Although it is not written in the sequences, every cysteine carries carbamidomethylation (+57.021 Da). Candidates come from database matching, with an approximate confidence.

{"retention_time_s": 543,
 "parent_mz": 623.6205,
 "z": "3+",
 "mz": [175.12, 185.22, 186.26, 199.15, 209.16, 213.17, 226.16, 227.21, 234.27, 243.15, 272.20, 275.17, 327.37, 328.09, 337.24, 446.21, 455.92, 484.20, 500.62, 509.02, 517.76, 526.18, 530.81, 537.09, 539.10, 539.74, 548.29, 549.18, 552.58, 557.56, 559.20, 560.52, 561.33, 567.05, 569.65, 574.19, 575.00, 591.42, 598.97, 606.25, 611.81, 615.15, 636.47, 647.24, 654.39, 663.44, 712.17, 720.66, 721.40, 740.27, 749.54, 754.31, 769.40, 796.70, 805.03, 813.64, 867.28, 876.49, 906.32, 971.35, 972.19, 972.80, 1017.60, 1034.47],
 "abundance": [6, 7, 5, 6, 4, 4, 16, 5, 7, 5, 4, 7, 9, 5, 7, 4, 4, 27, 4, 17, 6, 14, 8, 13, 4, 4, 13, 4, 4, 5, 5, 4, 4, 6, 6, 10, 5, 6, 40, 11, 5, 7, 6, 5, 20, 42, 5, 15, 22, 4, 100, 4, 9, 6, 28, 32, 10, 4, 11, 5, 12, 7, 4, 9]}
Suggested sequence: ENQGDETQGQQPPQ[Deamidated]RR
Estimated confidence: 60%
Not ruled out: ENQGDETQGQQ[Deamidated]PPQRR (confidence 15%); ENQGDETQGQ[Deamidated]QPPQRR (confidence 15%)
Protein's organism: Homo sapiens
Peak annotations, taking the likeliest candidate: 749.54 = y13(2+) | 663.44 = y11(2+) | 598.97 = y10(2+) | 813.64 = y14(2+) | 484.20 = y8(2+) | 654.39 = y5 | 226.16 = b2-H2O | 720.66 = y12(2+) | 526.18 = b5-H2O | 548.29 = y9(2+) | 175.12 = y1

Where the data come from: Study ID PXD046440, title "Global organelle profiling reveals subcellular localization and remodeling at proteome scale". Species listed for the study: Homo sapiens and Human coronavirus OC43. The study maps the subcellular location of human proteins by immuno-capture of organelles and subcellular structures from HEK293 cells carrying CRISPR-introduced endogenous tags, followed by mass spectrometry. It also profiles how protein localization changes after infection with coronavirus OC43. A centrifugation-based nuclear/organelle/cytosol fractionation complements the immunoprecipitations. The sample: strain: HEK293; material: cells. The protein sample was treated with trypsin for digestion. Instrument: Orbitrap Fusion Lumos (fragmentation by HCD). Fragments were measured at unit resolution, so match them within 0.5 m/z.